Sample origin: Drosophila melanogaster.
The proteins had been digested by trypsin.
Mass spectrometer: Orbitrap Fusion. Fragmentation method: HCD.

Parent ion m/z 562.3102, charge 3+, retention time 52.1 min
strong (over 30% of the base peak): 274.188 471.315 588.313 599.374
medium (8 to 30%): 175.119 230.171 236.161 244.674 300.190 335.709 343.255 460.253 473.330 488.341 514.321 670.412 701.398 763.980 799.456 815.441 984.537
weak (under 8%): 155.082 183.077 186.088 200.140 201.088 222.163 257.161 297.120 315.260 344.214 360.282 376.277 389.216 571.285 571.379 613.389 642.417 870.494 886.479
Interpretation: (+229.16)-LQQAEANIQADVR - 0.99
Formula: C68[13C]4H122N21[15N]O24
Theoretical neutral mass: 1683.9107 Da
Taxon: Drosophila melanogaster
Precursor neutral mass: 1683.909 Da
Peak identities: 175.119 (y1); 183.077 (AE-18 internal); 186.088 (AN internal); 201.088 (AE internal); 230.171 (tag ion); 257.161 (y2-17); 274.188 (y2); 315.260 (a1); 343.255 (b1); 389.216 (y3); 460.253 (y4); 471.315 (b2); 571.285 (y5-17); 571.379 (a3); 588.313 (y5); 599.374 (b3); 642.417 (a4); 670.412 (b4); 701.398 (y6); 799.456 (b5); 815.441 (y7); 870.494 (b6); 886.479 (y8); 984.537 (b7)